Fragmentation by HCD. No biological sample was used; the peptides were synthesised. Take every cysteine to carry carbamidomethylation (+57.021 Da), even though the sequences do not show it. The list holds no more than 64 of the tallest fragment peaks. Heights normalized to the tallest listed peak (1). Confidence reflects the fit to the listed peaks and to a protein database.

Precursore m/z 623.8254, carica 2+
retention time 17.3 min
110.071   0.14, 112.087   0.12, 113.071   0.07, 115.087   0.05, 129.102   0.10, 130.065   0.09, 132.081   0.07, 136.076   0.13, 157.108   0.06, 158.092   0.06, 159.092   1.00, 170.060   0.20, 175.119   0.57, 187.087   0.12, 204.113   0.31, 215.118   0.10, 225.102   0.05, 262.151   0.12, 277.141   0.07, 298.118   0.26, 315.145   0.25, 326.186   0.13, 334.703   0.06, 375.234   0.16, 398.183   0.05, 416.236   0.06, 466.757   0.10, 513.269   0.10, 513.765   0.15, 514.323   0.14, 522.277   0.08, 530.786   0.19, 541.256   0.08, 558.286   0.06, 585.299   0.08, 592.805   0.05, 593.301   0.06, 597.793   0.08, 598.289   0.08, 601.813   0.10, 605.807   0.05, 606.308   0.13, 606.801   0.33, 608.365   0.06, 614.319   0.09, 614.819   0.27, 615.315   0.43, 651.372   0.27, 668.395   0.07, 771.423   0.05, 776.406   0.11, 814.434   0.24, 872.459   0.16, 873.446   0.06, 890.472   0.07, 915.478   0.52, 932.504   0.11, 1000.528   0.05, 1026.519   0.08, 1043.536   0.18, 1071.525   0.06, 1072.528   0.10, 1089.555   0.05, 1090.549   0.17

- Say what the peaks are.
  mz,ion
175.119,y1 +R
262.151,y2 +S
375.234,y3 +I
668.395,y5 +HR
334.703,y5++
416.236,y6++ +Y
932.504,y7 +T
466.757,y7++
530.786,y8++ +Q
315.145,b2 +WQ
1072.528,b8
157.108,y1-H2O
158.092,y1-NH3
651.372,y5-NH3
326.186,y5-NH3++
814.434,y6-NH3
915.478,y7-NH3
1043.536,y8-NH3
522.277,y8-NH3++
298.118,b2-NH3
398.183,b3-H2O
614.819,precursor-H2O++
615.315,precursor-NH3++
110.071,imm H
112.087,imm R-NH3
136.076,imm Y
159.092,imm W

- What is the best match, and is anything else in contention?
  WQTYHRISR
Conf.: 99%

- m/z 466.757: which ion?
  m/z 466.757: y7++, the last 7 residues (TYHRISR), charge 2+.

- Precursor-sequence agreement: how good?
  Calculated m/z: 623.8256; error: -0.4 ppm.

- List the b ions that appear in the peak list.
  b2 and b8.